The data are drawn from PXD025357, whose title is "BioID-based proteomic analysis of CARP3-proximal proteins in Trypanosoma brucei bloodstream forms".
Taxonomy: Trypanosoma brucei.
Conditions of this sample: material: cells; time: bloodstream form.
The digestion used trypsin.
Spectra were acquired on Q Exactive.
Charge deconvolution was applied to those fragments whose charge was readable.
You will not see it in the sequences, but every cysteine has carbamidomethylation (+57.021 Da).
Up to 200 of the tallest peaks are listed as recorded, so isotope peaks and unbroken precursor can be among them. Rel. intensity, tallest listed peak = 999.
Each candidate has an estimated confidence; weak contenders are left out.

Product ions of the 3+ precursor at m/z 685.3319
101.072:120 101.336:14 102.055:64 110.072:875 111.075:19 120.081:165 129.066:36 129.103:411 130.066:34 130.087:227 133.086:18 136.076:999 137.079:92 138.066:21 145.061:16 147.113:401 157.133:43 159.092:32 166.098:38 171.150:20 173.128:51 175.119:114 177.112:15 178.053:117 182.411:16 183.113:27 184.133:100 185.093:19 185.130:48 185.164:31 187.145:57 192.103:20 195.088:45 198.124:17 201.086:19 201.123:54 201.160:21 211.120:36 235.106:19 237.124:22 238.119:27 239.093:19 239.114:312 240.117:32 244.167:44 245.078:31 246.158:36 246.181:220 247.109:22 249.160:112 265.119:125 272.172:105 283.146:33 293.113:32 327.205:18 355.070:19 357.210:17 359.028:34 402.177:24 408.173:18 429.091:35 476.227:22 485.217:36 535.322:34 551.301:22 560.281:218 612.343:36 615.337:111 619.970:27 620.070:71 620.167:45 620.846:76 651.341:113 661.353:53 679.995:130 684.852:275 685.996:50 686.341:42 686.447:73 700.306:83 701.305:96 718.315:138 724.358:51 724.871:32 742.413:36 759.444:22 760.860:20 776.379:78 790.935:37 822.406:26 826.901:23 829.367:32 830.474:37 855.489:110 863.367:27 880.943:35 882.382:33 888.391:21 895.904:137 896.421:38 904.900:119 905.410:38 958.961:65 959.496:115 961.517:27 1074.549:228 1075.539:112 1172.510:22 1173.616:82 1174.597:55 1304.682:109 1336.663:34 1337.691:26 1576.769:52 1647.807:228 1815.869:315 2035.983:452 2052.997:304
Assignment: HTYTSQYVDEAVREEVK [99%]
Chemical formula: C89H136N24O32; Calculated monoisotopic mass: 2052.9752 Da; Backbone bonds with an ion: 11 of 16; Protein match: Proteasome regulatory non-ATP-ase subunit 7 (Tb11.01.7690, Q381I3); Position in protein: 35-51; Taxon: Trypanosoma brucei; Precursor neutral mass: 2052.974 Da; Stretches of unproven order: S5-Q6, D9-E10, V12-E15
Ions assigned: 147.113 (y1); 246.181 (y2); 759.444 (y6); 830.474 (y7); 1074.549 (y9); 1173.616 (y10); 1336.663 (y11); 776.379 (y13^2+); 826.901 (y14^2+); 1815.869 (y15); 958.961 (y16^2+); 239.114 (b2); 402.177 (b3); 718.315 (b6); 904.900 (b15^2+); 129.103 (y1-H2O); 130.087 (y1-NH3); 357.210 (y3-H2O); 742.413 (y6-NH3); 724.358 (y12-NH3^2+); 485.217 (b4-H2O); 700.306 (b6-H2O); 863.367 (b7-H2O); 895.904 (b15-H2O^2+); 211.120 (a2); 201.086 (internal-EA); 237.124 (internal-TY-CO); 245.078 (internal-DE); 247.109 (internal-TY-H2O); 265.119 (internal-TY); 101.072 (Q immonium); 102.055 (E immonium); 110.072 (H immonium); 136.076 (Y immonium); 111.075 (H immonium isotope); 137.079 (Y immonium isotope); 240.117 (b2 isotope)